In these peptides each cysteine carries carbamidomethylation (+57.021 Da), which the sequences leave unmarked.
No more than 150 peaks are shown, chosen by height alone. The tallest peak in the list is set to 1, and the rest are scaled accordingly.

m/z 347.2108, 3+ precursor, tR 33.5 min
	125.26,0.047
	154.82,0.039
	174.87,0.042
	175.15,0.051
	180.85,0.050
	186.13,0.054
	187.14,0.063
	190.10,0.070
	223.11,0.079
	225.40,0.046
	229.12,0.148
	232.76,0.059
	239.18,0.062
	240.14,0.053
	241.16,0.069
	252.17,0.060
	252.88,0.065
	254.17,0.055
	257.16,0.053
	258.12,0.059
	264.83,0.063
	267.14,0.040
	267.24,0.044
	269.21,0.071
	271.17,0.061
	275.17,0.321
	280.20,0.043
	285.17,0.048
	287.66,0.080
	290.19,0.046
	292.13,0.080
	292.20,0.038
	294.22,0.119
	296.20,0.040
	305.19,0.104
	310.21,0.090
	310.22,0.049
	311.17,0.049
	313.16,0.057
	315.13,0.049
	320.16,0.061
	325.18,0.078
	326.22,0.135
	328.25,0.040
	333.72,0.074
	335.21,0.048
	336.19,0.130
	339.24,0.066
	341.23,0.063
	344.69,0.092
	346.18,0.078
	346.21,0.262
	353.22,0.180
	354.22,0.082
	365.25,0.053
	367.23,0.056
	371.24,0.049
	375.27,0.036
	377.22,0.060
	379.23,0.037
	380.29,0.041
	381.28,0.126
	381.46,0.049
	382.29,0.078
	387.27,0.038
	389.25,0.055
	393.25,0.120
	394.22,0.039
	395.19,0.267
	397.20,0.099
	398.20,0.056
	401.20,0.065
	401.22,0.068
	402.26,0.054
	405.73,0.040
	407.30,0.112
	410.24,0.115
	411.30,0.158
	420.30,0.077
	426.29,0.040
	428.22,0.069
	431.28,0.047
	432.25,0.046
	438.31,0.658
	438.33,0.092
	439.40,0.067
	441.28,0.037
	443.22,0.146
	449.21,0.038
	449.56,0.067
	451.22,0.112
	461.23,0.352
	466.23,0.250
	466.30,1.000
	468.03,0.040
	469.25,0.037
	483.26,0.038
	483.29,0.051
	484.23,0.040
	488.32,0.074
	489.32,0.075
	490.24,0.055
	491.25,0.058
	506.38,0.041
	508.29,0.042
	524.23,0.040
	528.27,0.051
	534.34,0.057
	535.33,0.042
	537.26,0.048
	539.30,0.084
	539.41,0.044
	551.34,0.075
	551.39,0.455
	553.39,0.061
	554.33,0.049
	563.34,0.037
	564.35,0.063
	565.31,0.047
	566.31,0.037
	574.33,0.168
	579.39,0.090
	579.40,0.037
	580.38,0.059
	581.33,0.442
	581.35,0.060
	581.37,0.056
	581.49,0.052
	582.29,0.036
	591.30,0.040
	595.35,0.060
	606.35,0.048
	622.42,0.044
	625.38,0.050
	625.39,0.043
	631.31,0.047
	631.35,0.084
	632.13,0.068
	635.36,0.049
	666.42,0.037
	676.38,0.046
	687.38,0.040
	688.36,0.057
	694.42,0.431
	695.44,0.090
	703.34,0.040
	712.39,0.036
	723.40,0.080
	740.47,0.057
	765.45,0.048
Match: (-17.03)-QKILLSQAR
Estimated confidence: likely
Measured neutral mass: 1038.611 Da
Peak labels:
* 466.30 = b4
* 438.31 = a4
* 551.39 = a5
* 353.22 = b3
* 574.33 = y5
* 336.19 = b3-NH3
* 579.39 = b5
* 354.22 = b3 isotope
* 287.66 = y5++
* 333.72 = b6++
* 580.38 = b5 isotope
* 240.14 = b2
* 335.21 = b3-H2O
* 666.42 = b6

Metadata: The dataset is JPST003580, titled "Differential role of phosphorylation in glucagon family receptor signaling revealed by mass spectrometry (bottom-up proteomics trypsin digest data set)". The specimen is from Homo sapiens. FreeStyle 293-F lysates; anti-FLAG (or streptavidin) enrichment on AssayMap Bravo; reduction, alkylation, trypsin/Lys-C digest; nanoElute C18 80 min gradient on timsTOF Pro, DDA-PASEF and DIA-PASEF; Mascot search and Skyline quantification. Protease used: trypsin.